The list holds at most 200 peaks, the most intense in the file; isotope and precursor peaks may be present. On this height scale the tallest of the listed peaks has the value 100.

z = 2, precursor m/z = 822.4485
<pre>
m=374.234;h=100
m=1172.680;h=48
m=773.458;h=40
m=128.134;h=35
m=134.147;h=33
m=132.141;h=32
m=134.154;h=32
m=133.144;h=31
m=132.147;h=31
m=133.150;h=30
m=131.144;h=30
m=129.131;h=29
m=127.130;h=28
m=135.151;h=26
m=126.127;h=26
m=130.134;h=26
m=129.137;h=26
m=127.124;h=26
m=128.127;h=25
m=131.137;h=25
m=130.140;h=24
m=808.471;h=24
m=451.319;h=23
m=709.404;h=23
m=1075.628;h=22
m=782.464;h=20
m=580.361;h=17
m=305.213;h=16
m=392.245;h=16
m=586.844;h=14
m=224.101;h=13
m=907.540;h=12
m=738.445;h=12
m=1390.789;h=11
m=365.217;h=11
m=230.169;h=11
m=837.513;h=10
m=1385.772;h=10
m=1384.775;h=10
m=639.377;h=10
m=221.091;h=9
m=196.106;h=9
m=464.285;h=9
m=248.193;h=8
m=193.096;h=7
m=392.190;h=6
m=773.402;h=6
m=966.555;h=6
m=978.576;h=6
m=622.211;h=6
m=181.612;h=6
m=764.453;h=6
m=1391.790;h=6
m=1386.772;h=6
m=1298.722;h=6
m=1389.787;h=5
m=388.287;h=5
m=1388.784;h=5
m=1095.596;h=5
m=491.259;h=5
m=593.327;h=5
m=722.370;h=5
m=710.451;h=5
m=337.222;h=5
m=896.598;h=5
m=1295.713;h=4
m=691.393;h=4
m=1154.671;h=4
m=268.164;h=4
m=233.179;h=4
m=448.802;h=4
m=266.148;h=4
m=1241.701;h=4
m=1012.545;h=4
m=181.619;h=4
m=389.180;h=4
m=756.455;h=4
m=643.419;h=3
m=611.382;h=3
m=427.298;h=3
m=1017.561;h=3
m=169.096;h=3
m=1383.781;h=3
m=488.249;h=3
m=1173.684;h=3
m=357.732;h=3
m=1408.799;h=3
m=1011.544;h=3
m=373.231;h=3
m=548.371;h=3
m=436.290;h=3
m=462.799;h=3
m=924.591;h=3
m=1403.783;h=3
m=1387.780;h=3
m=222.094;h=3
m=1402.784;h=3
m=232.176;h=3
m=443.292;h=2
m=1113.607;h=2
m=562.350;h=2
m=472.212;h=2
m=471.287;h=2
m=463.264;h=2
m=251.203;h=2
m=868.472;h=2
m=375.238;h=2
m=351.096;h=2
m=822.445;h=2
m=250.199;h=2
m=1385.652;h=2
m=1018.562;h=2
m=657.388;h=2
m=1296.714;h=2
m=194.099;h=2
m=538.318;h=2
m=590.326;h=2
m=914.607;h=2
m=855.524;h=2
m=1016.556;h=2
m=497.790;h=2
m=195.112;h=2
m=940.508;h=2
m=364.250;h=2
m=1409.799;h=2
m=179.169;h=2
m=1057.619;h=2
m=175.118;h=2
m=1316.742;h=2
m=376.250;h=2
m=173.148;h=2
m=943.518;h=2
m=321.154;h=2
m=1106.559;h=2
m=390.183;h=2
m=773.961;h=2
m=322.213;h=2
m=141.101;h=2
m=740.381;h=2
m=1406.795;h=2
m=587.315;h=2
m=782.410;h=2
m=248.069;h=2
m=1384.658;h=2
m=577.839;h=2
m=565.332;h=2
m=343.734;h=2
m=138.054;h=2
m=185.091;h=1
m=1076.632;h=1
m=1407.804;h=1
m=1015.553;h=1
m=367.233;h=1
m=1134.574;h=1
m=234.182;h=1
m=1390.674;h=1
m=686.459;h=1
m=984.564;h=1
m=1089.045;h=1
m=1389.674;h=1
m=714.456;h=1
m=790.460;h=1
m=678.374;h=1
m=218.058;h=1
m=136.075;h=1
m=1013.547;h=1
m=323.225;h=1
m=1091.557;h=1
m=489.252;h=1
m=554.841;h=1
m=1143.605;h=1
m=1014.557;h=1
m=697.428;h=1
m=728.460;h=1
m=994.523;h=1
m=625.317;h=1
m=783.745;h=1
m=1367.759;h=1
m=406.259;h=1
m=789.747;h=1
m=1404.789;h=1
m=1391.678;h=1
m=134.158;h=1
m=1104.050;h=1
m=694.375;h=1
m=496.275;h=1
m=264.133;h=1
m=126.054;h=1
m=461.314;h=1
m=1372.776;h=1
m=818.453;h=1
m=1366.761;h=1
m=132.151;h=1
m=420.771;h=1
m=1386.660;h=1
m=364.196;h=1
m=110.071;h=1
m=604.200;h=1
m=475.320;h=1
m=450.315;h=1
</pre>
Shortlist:
  (+304.21)-S(+79.97)PPAVVEEK(+304.21) | 99%
Mass error: -0.2 ppm; Cleavages seen: 8 of 8; Species: Homo sapiens; Measured neutral mass: 1642.882 Da; Residues the ladder does not order: none
Peaks accounted for: {"1172.680": "y8", "773.458": "precursor-H3PO4 2+", "128.134": "tag reporter", "134.147": "tag reporter", "132.141": "tag reporter", "134.154": "tag reporter", "133.144": "tag reporter", "132.147": "tag reporter", "133.150": "tag reporter", "131.144": "tag reporter", "129.131": "tag reporter", "127.130": "tag reporter", "135.151": "tag reporter", "126.127": "tag reporter", "130.134": "tag reporter", "129.137": "tag reporter", "127.124": "tag reporter", "128.127": "tag reporter", "131.137": "tag reporter", "130.140": "tag reporter", "808.471": "y4", "451.319": "y1", "709.404": "y3", "1075.628": "y7", "580.361": "y2", "305.213": "cleaved tag", "586.844": "y8 2+", "907.540": "y5", "738.445": "b5-H3PO4", "365.217": "int. PPAV", "837.513": "b6-H3PO4", "639.377": "b4-H3PO4", "464.285": "int. PPAVV", "966.555": "b7-H3PO4", "978.576": "y6", "1095.596": "b8-H3PO4", "593.327": "int. PPAVVE", "691.393": "y3-H2O", "1154.671": "y8-H2O", "268.164": "int. PAV", "266.148": "int. PPA", "1173.684": "y8 13C", "562.350": "y2-H2O", "472.212": "b1", "471.287": "b2-H3PO4", "822.445": "precursor 2+", "538.318": "y7 2+", "1057.619": "y7-H2O", "773.961": "precursor-H3PO4 2+ 13C", "577.839": "y8-H2O 2+", "1076.632": "y7 13C", "367.233": "int. PAVV", "790.460": "y4-H2O", "625.317": "int. PAVVEE", "134.158": "tag reporter", "496.275": "int. PAVVE", "132.151": "tag reporter"}

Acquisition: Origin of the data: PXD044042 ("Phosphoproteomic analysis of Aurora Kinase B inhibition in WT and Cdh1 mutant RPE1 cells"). The sample derives from Homo sapiens. Sample conditions: strain: RPE1; material: cells; tmt mix: wild type and Cdh1 mutant, barasertib and untreated. The sample was digested using trypsin. Recorded with HCD fragmentation (instrument: Orbitrap Eclipse).